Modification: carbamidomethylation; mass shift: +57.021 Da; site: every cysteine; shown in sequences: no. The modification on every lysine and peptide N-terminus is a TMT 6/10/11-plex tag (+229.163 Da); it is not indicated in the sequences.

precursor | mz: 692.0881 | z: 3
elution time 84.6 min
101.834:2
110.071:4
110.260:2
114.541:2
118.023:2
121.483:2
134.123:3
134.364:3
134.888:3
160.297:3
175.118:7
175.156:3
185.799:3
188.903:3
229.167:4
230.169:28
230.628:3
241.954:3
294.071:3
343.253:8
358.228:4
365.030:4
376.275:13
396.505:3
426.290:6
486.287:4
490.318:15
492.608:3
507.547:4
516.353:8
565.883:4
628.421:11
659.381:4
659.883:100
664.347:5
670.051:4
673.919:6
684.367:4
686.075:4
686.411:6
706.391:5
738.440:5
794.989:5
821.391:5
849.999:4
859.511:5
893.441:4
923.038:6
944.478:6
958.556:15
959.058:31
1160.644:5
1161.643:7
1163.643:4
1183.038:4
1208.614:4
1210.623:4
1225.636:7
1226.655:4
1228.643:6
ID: QQIESEVANLKK (0.99)
Precursor mass error: +1.1 ppm
Matched intensity: 24%
Bonds covered: 8 of 11
From protein: PCI domain-containing protein (COPS7A, A0ABI7YDA4)
Position in protein: 207-218
Taxon: Felis catus
Measured neutral mass: 2073.242 Da
Matched peaks: intact tag (230.17), y1 (376.28), y5++ (516.35), p-NH3+++ (686.41), b6 (944.48), y8++ (673.92), b9 (1228.64), y9++ (738.44), y10++ (794.99), b2 (486.29), p-H2O+++ (686.08), b9-H2O (1210.62), b1 (358.23), y6++ (565.88), b11++ (850.00)

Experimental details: The biological material was derived from Felis catus. Digest: trypsin. Which instrument? Orbitrap Fusion Lumos.